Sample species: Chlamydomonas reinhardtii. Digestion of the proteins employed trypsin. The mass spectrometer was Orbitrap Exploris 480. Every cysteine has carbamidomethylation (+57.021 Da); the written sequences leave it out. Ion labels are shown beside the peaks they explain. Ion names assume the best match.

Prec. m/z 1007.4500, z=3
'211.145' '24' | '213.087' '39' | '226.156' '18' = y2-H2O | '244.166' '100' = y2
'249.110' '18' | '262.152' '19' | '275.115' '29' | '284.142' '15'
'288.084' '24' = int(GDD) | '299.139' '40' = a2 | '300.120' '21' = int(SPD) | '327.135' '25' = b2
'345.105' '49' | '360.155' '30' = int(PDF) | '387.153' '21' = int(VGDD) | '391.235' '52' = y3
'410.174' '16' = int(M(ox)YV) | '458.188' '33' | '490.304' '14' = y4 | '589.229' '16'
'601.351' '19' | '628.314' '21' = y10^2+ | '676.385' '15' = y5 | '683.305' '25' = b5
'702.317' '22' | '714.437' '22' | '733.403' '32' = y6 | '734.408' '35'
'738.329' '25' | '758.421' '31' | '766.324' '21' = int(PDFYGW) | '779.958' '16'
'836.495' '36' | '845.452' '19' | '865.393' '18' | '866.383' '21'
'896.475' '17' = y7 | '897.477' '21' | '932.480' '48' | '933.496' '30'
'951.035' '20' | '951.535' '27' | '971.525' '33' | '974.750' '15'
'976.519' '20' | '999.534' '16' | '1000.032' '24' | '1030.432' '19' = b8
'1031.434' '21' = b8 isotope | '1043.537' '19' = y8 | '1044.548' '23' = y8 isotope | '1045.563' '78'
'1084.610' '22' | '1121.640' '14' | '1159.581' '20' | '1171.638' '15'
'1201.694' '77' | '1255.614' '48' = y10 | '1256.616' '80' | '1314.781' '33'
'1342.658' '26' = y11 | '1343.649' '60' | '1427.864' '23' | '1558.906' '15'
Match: YYENLAEM(ox)YVGDDVSPDFYGWVFPK, probability 99%
Chemical formula: C143H190N28O43S | Mass error: +0.6 ppm | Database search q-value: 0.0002 | Taxon: Chlamydomonas reinhardtii | Observed mass: 3019.328 Da | Order taken from the database: E3-L5, A6-M8, Y9-V14, P16-D17, P24-K25